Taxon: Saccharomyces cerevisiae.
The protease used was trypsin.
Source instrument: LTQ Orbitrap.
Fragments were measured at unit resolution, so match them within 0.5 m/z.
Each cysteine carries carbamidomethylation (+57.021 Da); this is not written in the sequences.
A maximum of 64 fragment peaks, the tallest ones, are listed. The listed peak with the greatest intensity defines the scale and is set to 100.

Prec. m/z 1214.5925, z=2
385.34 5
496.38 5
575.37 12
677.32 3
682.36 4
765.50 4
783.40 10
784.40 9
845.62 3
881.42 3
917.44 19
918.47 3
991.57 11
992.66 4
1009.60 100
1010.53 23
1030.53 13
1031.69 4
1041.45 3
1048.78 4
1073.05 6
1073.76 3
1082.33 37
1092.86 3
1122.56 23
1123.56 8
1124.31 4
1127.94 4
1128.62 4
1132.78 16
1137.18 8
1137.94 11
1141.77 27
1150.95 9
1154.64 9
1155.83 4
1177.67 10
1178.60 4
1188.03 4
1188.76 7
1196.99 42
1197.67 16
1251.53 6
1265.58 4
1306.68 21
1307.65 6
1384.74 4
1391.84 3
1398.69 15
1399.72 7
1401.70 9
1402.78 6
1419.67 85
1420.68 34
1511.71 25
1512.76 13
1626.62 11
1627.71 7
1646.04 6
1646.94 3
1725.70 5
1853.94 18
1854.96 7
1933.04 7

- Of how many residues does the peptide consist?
  Residues: 21.

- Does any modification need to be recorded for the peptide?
  None to report.

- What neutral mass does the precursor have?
  Neutral mass = 2 × (m/z − 1.00728) = 2427.170 Da.

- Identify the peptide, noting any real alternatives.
  HQHGDKVDIFEIPETGEYSVK (prob. 99%)

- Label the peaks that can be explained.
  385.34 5 b3-H2O
496.38 5 y4
575.37 12 b5
677.32 3 none
682.36 4 y6
765.50 4 y7-H2O
783.40 10 y7
784.40 9 none
845.62 3 none
881.42 3 none
917.44 19 b8
918.47 3 b8 isotope
991.57 11 y9-H2O
992.66 4 y9-H2O isotope
1009.60 100 y9
1010.53 23 y9 isotope
1030.53 13 b9
1031.69 4 b9 isotope
1041.45 3 none
1048.78 4 none
1073.05 6 y19-H2O^2+
1073.76 3 none
1082.33 37 y19^2+
1092.86 3 none
1122.56 23 y10
1123.56 8 y10 isotope
1124.31 4 none
1127.94 4 none
1128.62 4 none
1132.78 16 none
1137.18 8 y20-H2O^2+
1137.94 11 none
1141.77 27 b20^2+
1150.95 9 none
1154.64 9 none
1155.83 4 none
1177.67 10 b10
1178.60 4 b10 isotope
1188.03 4 none
1188.76 7 none
1196.99 42 none
1197.67 16 none
1251.53 6 y11
1265.58 4 none
1306.68 21 b11
1307.65 6 b11 isotope
1384.74 4 none
1391.84 3 none
1398.69 15 y12
1399.72 7 y12 isotope
1401.70 9 b12-H2O
1402.78 6 none
1419.67 85 b12
1420.68 34 b12 isotope
1511.71 25 y13
1512.76 13 y13 isotope
1626.62 11 y14
1627.71 7 none
1646.04 6 none
1646.94 3 none
1725.70 5 none
1853.94 18 y16
1854.96 7 y16 isotope
1933.04 7 b17